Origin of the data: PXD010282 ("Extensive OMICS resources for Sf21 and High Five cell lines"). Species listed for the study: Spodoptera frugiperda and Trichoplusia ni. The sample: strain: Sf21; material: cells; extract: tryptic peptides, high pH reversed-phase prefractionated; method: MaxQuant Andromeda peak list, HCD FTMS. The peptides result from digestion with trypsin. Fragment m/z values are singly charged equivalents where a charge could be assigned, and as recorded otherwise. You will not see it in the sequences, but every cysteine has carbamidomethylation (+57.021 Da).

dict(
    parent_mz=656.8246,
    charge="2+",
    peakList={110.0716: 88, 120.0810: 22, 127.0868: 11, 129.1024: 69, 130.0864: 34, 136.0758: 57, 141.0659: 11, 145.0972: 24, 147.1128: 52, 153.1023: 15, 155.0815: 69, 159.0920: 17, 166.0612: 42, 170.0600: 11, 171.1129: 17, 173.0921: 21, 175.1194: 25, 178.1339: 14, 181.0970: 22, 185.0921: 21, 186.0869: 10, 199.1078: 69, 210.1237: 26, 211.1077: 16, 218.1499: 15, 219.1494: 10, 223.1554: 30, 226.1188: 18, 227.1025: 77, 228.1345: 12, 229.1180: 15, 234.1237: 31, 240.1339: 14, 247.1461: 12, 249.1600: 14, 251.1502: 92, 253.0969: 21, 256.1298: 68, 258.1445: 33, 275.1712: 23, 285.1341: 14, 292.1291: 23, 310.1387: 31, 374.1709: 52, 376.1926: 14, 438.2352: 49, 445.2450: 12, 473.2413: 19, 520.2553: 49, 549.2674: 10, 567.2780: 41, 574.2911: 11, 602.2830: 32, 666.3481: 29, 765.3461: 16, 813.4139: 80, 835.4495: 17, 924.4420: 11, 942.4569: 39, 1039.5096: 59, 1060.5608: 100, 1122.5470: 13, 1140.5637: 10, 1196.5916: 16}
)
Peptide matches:
- ATTPEFVEYQK	99%
Elemental formula: C60H89N13O20; Mass error: -0.0 ppm; Explained intensity: 49%; Cleavages seen: 9 of 10; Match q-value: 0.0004; Specificity: one end was not made by the enzyme; Residues whose order the peaks leave open: A1-T2
Marked peaks:
imm. F 120.0810
y1-H2O 129.1024
y1-NH3 130.0864
imm. Y 136.0758
a2 145.0972
y1 147.1128
b2-H2O 155.0815
b2 173.0921
b3-H2O 256.1298
y2-NH3 258.1445
y2 275.1712
int PEF 374.1709
y3 438.2352
int PEFV 473.2413
y8++ 520.2553
y4-H2O 549.2674
y4 567.2780
int PEFVE 602.2830
y5 666.3481
int PEFVEY 765.3461
y6 813.4139
y7-H2O 924.4420
y7 942.4569
y8 1039.5096
y9-H2O 1122.5470
y9 1140.5637